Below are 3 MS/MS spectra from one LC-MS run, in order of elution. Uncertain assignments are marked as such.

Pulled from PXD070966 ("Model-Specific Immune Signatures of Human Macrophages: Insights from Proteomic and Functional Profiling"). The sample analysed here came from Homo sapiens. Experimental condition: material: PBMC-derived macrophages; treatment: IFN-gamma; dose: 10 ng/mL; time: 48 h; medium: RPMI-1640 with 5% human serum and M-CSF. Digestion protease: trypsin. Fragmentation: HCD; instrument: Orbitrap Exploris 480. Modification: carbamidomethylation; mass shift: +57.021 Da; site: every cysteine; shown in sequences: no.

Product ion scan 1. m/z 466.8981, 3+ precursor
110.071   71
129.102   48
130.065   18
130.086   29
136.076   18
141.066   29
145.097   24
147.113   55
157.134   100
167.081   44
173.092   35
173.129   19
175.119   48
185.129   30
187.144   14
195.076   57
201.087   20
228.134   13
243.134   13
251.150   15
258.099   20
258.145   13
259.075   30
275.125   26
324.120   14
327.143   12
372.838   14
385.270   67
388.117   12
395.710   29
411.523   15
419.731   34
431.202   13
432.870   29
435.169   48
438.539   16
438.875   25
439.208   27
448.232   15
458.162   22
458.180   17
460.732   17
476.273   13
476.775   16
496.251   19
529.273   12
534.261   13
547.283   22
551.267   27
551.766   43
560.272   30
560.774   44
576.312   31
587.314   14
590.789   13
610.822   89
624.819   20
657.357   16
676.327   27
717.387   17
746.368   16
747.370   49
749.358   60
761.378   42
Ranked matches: unknown

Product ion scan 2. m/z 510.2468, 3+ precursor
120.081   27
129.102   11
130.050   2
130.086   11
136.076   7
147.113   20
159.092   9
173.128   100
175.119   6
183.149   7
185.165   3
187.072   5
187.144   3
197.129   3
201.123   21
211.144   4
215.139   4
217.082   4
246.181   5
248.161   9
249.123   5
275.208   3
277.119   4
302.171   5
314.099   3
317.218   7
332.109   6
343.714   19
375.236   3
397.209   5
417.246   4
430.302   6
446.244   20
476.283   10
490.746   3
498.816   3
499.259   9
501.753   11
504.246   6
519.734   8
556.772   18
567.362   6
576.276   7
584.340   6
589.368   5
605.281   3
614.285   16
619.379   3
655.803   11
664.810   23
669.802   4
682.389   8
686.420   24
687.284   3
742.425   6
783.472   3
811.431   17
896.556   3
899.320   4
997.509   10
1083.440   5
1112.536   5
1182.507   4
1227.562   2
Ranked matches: not identified

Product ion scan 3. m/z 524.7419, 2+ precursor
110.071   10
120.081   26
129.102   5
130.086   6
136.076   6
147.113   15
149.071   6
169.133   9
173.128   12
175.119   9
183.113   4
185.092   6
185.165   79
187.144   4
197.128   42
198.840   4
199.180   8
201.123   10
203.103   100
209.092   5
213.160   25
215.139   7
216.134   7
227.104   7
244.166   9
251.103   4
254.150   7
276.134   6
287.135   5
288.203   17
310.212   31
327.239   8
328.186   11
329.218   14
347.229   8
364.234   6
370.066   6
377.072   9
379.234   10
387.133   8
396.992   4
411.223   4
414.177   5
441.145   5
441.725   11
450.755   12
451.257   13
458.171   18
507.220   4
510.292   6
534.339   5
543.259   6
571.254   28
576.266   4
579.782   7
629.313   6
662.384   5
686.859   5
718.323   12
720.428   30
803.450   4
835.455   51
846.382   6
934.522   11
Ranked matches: no confident match
Seems to contain ions of: LVDPLYSIK/2 at m/z 524.31, with 147.113 = y1, 213.160 = b2, 328.186 = b3, 347.229 = y3, 510.292 = y4, 720.428 = y6, 835.455 = y7, 934.522 = y8